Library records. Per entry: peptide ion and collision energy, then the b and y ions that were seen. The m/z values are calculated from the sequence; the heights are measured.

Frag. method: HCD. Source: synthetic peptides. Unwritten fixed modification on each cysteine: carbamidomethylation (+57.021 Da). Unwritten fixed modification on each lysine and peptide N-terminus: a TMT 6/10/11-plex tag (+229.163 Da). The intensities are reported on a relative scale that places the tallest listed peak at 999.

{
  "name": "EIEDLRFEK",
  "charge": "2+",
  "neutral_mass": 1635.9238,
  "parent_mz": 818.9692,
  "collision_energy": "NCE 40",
  "ions": [[359.2128,679,"b1"],[376.2757,390,"y1"],[404.7476,40,"y4^2+"],[461.2896,719,"y5^2+"],[472.2969,240,"b2"],[493.2794,40,"b6^2+"],[505.3183,170,"y2"],[518.8030,70,"y6^2+"],[566.8137,20,"b7^2+"],[583.3243,20,"y7^2+"],[601.3395,240,"b3"],[631.3349,40,"b8^2+"],[639.8664,150,"y8^2+"],[652.3867,360,"y3"],[716.3664,999,"b4"],[829.4504,140,"b5"],[921.5719,759,"y5"],[985.5516,70,"b6"],[1036.5989,90,"y6"],[1132.6200,30,"b7"],[1165.6415,50,"y7"],[1261.6626,120,"b8"],[1278.7255,110,"y8"]]
}

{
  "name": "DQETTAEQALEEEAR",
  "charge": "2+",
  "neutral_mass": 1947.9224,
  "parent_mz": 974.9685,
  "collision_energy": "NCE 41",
  "ions": [[175.1190,699,"y1"],[246.1561,829,"y2"],[345.1971,999,"b1"],[375.1987,310,"y3"],[473.2557,400,"b2"],[504.2412,370,"y4"],[602.2983,589,"b3"],[633.2839,120,"y5"],[703.3460,340,"b4"],[746.3679,110,"y6"],[804.3937,400,"b5"],[817.4050,150,"y7"],[875.4308,370,"b6"],[945.4636,220,"y8"],[1004.4734,420,"b7"],[1074.5062,90,"y9"],[1132.5320,240,"b8"],[1145.5433,130,"y10"],[1203.5691,150,"b9"],[1246.5909,110,"y11"],[1316.6532,30,"b10"],[1347.6387,140,"y12"],[1445.6957,10,"b11"],[1476.6813,50,"y13"],[1604.7399,110,"y14"],[1774.8180,30,"b14"]]
}

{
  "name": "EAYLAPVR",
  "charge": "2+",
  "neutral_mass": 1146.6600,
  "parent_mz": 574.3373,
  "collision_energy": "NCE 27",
  "ions": [[175.1190,999,"y1"],[359.2128,370,"b1"],[371.2401,120,"y3"],[430.2499,220,"b2"],[442.2773,80,"y4"],[555.3613,120,"y5"],[593.3132,360,"b3"],[706.3973,240,"b4"],[718.4246,130,"y6"],[777.4344,939,"b5"],[789.4617,350,"y7"],[973.5556,330,"b7"]]
}